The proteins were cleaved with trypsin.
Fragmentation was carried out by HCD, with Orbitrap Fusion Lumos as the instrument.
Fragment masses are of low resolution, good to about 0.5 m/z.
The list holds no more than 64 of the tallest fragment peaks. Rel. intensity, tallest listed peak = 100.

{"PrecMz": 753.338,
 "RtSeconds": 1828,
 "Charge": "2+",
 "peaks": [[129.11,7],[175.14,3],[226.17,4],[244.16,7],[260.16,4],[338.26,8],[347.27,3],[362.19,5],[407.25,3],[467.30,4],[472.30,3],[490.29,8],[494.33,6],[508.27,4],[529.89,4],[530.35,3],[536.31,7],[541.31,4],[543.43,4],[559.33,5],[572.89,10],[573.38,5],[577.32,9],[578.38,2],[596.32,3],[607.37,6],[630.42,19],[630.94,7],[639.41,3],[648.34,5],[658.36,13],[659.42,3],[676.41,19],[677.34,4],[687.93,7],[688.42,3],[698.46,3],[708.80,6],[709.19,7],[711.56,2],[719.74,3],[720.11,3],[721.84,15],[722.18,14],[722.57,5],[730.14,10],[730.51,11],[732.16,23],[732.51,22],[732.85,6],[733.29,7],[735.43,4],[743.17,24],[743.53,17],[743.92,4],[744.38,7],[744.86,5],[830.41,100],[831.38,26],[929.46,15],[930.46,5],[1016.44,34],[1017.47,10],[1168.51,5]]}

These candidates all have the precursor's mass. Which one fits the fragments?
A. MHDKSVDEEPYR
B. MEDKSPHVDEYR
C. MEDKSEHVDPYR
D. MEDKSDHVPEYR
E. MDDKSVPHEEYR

The answer is E. How many b and y ions does each candidate match? 7 for A, 6 for B, 6 for C, 5 for D and 17 for E.

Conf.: 99%
Matched peaks: [(175.14, "y1"), (338.26, "y2"), (362.19, "b3"), (467.30, "y3"), (472.30, "b4-H2O"), (490.29, "b4"), (559.33, "b5-H2O"), (572.89, "y9++"), (577.32, "b5"), (596.32, "y4"), (630.42, "y10++"), (648.34, "a6"), (658.36, "b6-H2O"), (676.41, "b6"), (677.34, "b6 isotope"), (687.93, "y11++"), (830.41, "y6"), (831.38, "y6 isotope"), (929.46, "y7"), (930.46, "y7 isotope"), (1016.44, "y8"), (1017.47, "y8 isotope"), (1168.51, "b10")]